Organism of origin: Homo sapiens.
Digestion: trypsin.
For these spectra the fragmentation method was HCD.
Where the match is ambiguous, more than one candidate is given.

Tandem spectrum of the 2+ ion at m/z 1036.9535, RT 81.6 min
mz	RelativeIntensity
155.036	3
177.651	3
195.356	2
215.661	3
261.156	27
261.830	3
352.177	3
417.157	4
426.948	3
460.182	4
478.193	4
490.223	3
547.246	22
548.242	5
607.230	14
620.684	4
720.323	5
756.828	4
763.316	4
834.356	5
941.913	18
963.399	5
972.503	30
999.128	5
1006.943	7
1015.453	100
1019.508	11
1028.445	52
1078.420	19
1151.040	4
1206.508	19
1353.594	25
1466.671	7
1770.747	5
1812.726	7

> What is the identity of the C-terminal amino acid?
The residue is lysine (K).

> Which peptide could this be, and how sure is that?
(+43.01)-FGTEELFKDEATDGGGDNK
Confidence in the match: 99%

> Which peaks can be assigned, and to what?
261.156 [y2], 417.157 [internal GTEE], 460.182 [b4-H2O], 478.193 [b4], 490.223 [y5], 547.246 [y6], 607.230 [b5], 720.323 [b6], 763.316 [y8], 834.356 [y9], 941.913 [y18++], 963.399 [y10], 1028.445 [p-NH3++], 1078.420 [y11], 1206.508 [y12], 1353.594 [y13], 1466.671 [y14], 1812.726 [b17]

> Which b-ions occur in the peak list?
b4, b5, b6 and b17.

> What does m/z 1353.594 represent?
Peak m/z 1353.594 -> y13: the last 13 residues (FKDEATDGGGDNK), charge 1+.

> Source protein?
Chromodomain-helicase-DNA-binding protein 4 (CHD4, Q14839), residues 1221 to 1239.